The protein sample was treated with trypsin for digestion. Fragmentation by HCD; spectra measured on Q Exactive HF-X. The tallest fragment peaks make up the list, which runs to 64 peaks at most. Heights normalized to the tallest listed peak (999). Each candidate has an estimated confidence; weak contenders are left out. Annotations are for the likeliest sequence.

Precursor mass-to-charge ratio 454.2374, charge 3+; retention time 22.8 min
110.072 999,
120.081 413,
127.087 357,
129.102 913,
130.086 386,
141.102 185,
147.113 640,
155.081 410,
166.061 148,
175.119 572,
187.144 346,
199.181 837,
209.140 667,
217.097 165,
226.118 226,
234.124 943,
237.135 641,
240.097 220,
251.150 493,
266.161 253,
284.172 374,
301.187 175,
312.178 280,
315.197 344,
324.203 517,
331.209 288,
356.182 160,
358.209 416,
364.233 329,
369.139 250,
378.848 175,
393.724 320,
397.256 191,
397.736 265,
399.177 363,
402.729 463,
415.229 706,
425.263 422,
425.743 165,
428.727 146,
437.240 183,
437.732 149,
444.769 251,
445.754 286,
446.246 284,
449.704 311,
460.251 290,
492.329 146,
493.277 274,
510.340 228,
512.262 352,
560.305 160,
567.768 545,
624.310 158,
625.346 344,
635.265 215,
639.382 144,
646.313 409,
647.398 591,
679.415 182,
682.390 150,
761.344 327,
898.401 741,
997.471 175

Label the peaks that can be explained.
- 110.072: immonium H
- 175.119: y1
- 199.181: a2
- 331.209: y3
- 364.233: b3
- 378.848: y10+++
- 449.704: y8++
- 460.251: y4
- 567.768: y10++
- 624.310: y11++
- 646.313: y6
- 761.344: y7
- 898.401: y8
- 997.471: y9

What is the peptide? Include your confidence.
1) LIHVHDGEEGVR 99%
Probably mixed in: NFHLIHK (2+, m/z 454.76): y1 147.113, y2 284.172, y3 397.256, b3 399.177, y4 510.340, b4 512.262, b5 625.346, y5 647.398